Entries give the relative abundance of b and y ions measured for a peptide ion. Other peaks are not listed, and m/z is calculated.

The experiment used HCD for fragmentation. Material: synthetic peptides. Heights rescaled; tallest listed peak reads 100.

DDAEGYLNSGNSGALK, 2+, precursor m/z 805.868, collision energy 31
147.113,17% [y1]
231.061,72% [b2]
260.197,14% [y2]
302.098,61% [b3]
331.234,5% [y3]
388.255,19% [y4]
431.141,15% [b4]
475.287,20% [y5]
488.162,22% [b5]
589.330,9% [y6]
646.352,34% [y7]
651.226,19% [b6]
733.384,56% [y8]
764.310,5% [b7]
847.427,100% [y9]
960.511,97% [y10]
1123.574,22% [y11]
1180.596,60% [y12]
1309.638,8% [y13]

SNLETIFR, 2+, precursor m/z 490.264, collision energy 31
175.119,13% [y1]
202.082,85% [b2]
315.166,10% [b3]
322.187,16% [y2]
389.727,1% [y6 2+]
435.271,16% [y3]
444.209,1% [b4]
536.319,100% [y4]
545.257,1% [b5]
665.362,87% [y5]
778.446,68% [y6]
892.489,2% [y7]

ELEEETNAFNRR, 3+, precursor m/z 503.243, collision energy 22
175.119,1% [y1]
223.135,1% [y3 2+]
243.134,6% [b2]
296.669,2% [y4 2+]
332.188,2% [y5 2+]
372.177,1% [b3]
389.209,7% [y6 2+]
439.733,37% [y7 2+]
504.254,66% [y8 2+]
568.776,100% [y9 2+]
633.297,94% [y10 2+]
689.839,3% [y11 2+]

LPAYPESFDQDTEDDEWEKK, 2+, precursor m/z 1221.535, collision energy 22
275.208,27% [y2]
282.181,13% [b3]
404.250,8% [y3]
445.245,66% [b4]
590.330,14% [y4]
671.340,17% [b6]
719.372,26% [y5]
834.399,28% [y6]
949.426,10% [y7]
999.416,100% [y16 2+]
1020.467,45% [b9]
1078.469,8% [y8]
1080.948,36% [y17 2+]
1116.466,52% [y18 2+]
1148.526,11% [b10]
1164.993,29% [y19 2+]
1179.516,36% [y9]
1263.553,19% [b11]
1294.543,11% [y10]
1422.602,39% [y11]
1537.629,13% [y12]
1608.670,20% [b14]
1723.697,13% [b15]
1997.825,37% [y16]